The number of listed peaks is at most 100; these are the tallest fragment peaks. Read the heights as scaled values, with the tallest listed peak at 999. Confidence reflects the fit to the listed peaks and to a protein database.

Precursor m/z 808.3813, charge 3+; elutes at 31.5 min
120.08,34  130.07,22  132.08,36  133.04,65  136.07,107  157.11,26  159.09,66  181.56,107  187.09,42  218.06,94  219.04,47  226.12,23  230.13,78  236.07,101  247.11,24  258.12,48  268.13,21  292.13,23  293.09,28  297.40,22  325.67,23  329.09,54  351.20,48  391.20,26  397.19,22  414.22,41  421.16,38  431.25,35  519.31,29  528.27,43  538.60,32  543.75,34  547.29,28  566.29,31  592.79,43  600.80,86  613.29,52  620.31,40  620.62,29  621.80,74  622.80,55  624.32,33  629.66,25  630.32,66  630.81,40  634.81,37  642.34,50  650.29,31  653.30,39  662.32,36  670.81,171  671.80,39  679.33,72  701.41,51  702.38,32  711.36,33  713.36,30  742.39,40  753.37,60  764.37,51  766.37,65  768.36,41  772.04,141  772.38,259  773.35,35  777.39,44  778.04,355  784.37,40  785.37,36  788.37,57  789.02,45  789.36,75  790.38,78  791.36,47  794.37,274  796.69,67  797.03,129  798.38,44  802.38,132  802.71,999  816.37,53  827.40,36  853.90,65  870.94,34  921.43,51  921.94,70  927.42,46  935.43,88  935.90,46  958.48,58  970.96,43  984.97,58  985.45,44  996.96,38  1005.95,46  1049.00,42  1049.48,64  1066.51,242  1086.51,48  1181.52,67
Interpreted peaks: 133.04 imm C(cam) | 136.07 imm Y | 159.09 imm W | 218.06 y2-H2O | 230.13 a2 | 236.07 y2 | 258.12 b2 | 293.09 y3 | 391.20 int QYV | 414.22 b3 | 421.16 y4 | 528.27 b4 | 543.75 b8²⁺ | 613.29 b9-NH3²⁺ | 621.80 b9²⁺ | 670.81 b10-NH3²⁺ | 679.33 b10²⁺ | 790.38 y13²⁺ | 798.38 b12-NH3²⁺ | 802.38 p-H2O³⁺ | 802.71 p-NH3³⁺ | 870.94 b13²⁺ | 996.96 y16-NH3²⁺ | 1049.48 y9-NH3 | 1066.51 y9 | 1086.51 b8 | 1181.52 y10
Top hit: AWRNRC(cam)QNRDVRQYVQGC(cam)G
Probability: 99%
Modified residues: carbamidomethylation on C6 and carbamidomethylation on C18; Chemical formula: C98H155N39O30S2; Calculated mass: 2422.1243 Da; Error: -0.9 ppm; Explained intensity: 41%; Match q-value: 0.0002; From protein: Lysozyme C (LYZ, P61626); Organism: Homo sapiens

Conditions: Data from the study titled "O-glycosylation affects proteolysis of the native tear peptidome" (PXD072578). The sample was prepared from Homo sapiens. Experimental condition: material: tear fluid; extract: endogenous peptides (10 kDa filtrate). Protease digestion: not performed. Fragmentation was carried out by HCD, with Orbitrap Eclipse as the instrument.